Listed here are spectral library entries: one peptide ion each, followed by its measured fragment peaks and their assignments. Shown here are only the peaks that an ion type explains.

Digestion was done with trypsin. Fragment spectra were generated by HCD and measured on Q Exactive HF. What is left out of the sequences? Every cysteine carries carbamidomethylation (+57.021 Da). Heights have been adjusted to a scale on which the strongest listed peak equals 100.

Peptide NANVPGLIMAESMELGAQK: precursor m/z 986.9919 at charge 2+
129.10 [20] <y1-H2O>, 147.11 [6] <y1>, 155.08 [14] <PG internal>, 158.09 [10] <a2>
169.06 [11] <b2-NH3>, 186.09 [100] <b2>, 214.12 [8] <NV internal>, 268.17 [24] <PGL internal>
272.14 [16] <a3>, 282.12 [5] <b3-H2O>, 283.10 [10] <b3-NH3>, 300.13 [71] <b3>
371.20 [14] <a4>, 381.25 [13] <PGLI internal>, 399.20 [29] <b4>, 403.23 [14] <y4>
512.29 [8] <PGLIM internal>, 516.32 [12] <y5>, 583.33 [6] <PGLIMA internal>, 645.36 [9] <y6>
776.40 [7] <y7>, 863.43 [18] <y8>, 992.47 [13] <y9>, 1063.51 [21] <y10>
1194.55 [31] <y11>, 1307.63 [16] <y12>, 1477.74 [7] <y14>, 1557.78 [5] <y15-NH3>
1574.79 [74] <y15>
Reliability: secure

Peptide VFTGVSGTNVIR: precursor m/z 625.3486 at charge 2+
120.08 [100] <imm F>, 159.08 [8] <TG internal>, 175.12 [26] <y1>, 219.15 [54] <a2>
221.13 [24] <FT-CO internal>, 231.11 [20] <FT-H2O internal>, 240.14 [5] <TGV-H2O internal>, 247.14 [23] <b2>
249.12 [24] <FT internal>, 258.14 [8] <TGV internal>, 659.39 [14] <y6>, 746.42 [49] <y7>
845.48 [8] <y8>, 902.51 [23] <y9>, 1003.55 [37] <y10>
Reliability: secure

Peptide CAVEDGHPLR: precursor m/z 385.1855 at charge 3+
133.04 [41] <a1>, 158.09 [17] <y1-NH3>, 175.12 [100] <y1>, 204.08 [46] <a2>
232.07 [15] <b2>, 579.34 [17] <y5>, 694.36 [21] <y6>, 823.41 [20] <y7>
Reliability: secure

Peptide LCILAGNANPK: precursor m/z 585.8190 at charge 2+
129.10 [30] <y1-H2O>, 130.09 [8] <y1-NH3>, 133.04 [8] <imm C(cam)>, 147.11 [13] <y1>
157.13 [18] <LA-CO internal>, 185.13 [8] <LA internal>, 199.18 [13] <IL-CO internal>, 226.15 [7] <y2-H2O>
227.18 [11] <IL internal>, 244.17 [29] <y2>, 246.13 [49] <a2>, 274.12 [100] <b2>
298.21 [7] <ILA internal>, 358.21 [11] <y3>, 387.21 [22] <b3>, 600.31 [20] <y6>
671.35 [36] <y7>, 784.43 [36] <y8>, 897.52 [23] <y9>
Reliability: secure

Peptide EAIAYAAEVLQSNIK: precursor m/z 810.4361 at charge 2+
129.10 [20] <y1-H2O>, 130.09 [11] <y1-NH3>, 136.08 [50] <imm Y>, 147.11 [19] <y1>
157.13 [11] <AI-CO internal>, 173.09 [30] <a2>, 183.08 [24] <b2-H2O>, 185.13 [15] <AI internal>
201.09 [100] <b2>, 207.11 [19] <AY-CO internal>, 235.11 [23] <AY internal>, 272.12 [18] <AAE internal>
296.16 [34] <b3-H2O>, 300.16 [8] <AEV internal>, 306.15 [13] <AYA internal>, 314.17 [45] <b3>
367.20 [19] <b4-H2O>, 385.21 [19] <b4>, 435.19 [19] <YAAE internal>, 461.27 [23] <y4>
572.31 [9] <y5-NH3>, 589.33 [15] <y5>, 702.42 [21] <y6>, 801.49 [12] <y7>
930.53 [15] <y8>, 1001.56 [24] <y9>, 1072.60 [23] <y10>, 1235.67 [11] <y11>
Reliability: secure